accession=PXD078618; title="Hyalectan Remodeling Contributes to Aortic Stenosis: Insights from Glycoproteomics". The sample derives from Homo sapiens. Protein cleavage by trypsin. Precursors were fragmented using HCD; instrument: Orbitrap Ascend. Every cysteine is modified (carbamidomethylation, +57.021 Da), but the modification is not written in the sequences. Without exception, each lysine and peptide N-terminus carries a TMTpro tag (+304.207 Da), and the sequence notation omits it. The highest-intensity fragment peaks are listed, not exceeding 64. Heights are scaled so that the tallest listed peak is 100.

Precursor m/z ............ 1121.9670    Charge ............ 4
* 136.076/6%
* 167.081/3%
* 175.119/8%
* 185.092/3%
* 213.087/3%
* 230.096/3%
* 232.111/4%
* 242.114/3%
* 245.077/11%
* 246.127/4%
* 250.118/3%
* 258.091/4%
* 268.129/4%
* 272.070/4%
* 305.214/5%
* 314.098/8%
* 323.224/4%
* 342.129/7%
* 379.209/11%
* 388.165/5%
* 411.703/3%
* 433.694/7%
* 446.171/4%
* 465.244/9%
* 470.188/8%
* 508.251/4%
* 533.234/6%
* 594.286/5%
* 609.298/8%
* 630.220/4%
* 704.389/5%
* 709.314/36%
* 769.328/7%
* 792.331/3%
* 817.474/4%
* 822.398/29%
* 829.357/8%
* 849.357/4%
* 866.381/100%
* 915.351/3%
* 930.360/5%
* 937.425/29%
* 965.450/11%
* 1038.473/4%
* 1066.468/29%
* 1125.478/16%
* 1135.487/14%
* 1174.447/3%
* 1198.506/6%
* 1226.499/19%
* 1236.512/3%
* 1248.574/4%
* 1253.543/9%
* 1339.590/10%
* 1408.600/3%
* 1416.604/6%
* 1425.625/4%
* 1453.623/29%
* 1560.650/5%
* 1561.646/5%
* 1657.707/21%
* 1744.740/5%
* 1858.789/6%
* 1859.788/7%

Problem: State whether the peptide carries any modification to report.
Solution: No, there is none to report.

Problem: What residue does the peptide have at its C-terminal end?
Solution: R, that is, arginine.

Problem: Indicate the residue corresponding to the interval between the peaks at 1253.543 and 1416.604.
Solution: A residue mass of 163.063, that of tyrosine (Y), matches the observed gap of 163.061.

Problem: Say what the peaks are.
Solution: 175.119 is y1 +R, 379.209 is y3 +GF, 508.251 is y4 +E, 609.298 is y5 +T, 769.328 is y6 +C, 866.381 is y7 +P, 433.694 is y7^2, 965.450 is y8 +V, 1125.478 is y9 +C, 1253.543 is y10 +Q, 1416.604 is y11 +Y, 1560.650 is y13 +GS, 1657.707 is y14 +P, 829.357 is y14^2, 1744.740 is y15 +S, 1858.789 is y16 +N, 465.244 is b1 +C, 594.286 is b2 +E, 709.314 is b3 +D, 822.398 is b4 +I, 937.425 is b5 +D, 1066.468 is b6 +E, 1226.499 is b7 +C, 1339.590 is b8 +L, 1453.623 is b9 +N, 849.357 is y7-NH3, 1236.512 is y10-NH3, 1038.473 is a6, 1198.506 is a7, 1425.625 is a9, 167.081 is int PS-H2O, 185.092 is int PS, 213.087 is int PD, 230.096 is int CP-CO, 242.114 is int SPG, 245.077 is int ED, 258.091 is int CP, 342.129 is int PDE, 388.165 is int CLN, 446.171 is int PSTC, 470.188 is int PDEQ, 533.234 is int PGSYQ, 630.220 is int PDEQC, 136.076 is imm(Y), 305.214 is cleaved tag, 1561.646 is y13 13C, 1859.788 is y16 13C

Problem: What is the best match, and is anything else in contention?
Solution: CEDIDECLNPSTCPDEQCVNSPGSYQCVPCTEGFR, probability 99%

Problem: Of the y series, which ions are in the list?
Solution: y1, y3, y4, y5, y6, y7, y8, y9, y10, y11, y13, y14, y15 and y16.

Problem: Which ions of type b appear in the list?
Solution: b1, b2, b3, b4, b5, b6, b7, b8 and b9.